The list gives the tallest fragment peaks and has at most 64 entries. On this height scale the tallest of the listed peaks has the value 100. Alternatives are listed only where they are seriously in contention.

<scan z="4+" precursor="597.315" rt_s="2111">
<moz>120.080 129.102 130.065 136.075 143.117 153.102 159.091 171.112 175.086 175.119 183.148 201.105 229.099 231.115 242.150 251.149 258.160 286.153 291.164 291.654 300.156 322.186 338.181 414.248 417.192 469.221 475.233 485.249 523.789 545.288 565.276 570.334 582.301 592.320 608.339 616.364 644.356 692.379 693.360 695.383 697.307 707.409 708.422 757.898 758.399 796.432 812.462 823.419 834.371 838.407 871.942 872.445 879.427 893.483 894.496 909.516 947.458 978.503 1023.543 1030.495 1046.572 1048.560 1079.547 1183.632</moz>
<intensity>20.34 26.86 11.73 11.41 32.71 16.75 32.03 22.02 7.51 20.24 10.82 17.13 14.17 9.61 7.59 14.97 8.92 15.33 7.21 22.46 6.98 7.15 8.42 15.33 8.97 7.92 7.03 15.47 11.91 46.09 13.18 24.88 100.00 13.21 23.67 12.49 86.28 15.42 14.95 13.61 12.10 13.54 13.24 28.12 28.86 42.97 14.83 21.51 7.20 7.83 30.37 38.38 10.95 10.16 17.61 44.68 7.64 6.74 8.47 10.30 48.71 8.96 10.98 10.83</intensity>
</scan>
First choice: KWVMVPMMSLHHLTIPYFR
Posterior probability: 0.99
Mods: none | Molecular formula: C113H172N28O23S3 | Explained intensity: 69% | Cleavages seen: 15 of 18 | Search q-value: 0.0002 | Protein match: Alpha-1-antichymotrypsin (SERPINA3, P01011) | Organism: Homo sapiens | Order not shown by the fragments: K1-V3, S9-L10
Labelled peaks:
- y1 +R, 175.119
- y2 +F, 322.186
- y3 +Y, 485.249
- y4 +P, 582.301
- y4²⁺, 291.654
- y5 +I, 695.383
- y6 +T, 796.432
- y7 +L, 909.516
- y8 +H, 1046.572
- y8²⁺, 523.789
- y9 +H, 1183.632
- y9²⁺, 592.320
- y11²⁺ +SL, 692.379
- y12²⁺ +M, 757.898
- y13²⁺ +M, 823.419
- y14²⁺ +P, 871.942
- b3 +KWV, 414.248
- b4 +M, 545.288
- b5 +V, 644.356
- b7 +PM, 872.445
- y4-NH3, 565.276
- a5, 616.364
- PM-CO internal, 201.105
- PM internal, 229.099
- VM internal, 231.115
- LH internal, 251.149
- WV-CO internal, 258.160
- WV internal, 286.153
- SLH internal, 338.181
- WVM internal, 417.192
- MSLH internal, 469.221
- F immonium, 120.080
- Y immonium, 136.075
- W immonium, 159.091
- y12²⁺ isotope, 758.399

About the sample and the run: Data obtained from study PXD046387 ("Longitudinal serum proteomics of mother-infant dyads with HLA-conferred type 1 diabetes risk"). The sample was prepared from Homo sapiens. Experimental condition: material: serum; clinical group: HLA-conferred type 1 diabetes risk; time: time of delivery. For digestion, trypsin was used. MS instrument: Q Exactive HF | fragmentation: HCD.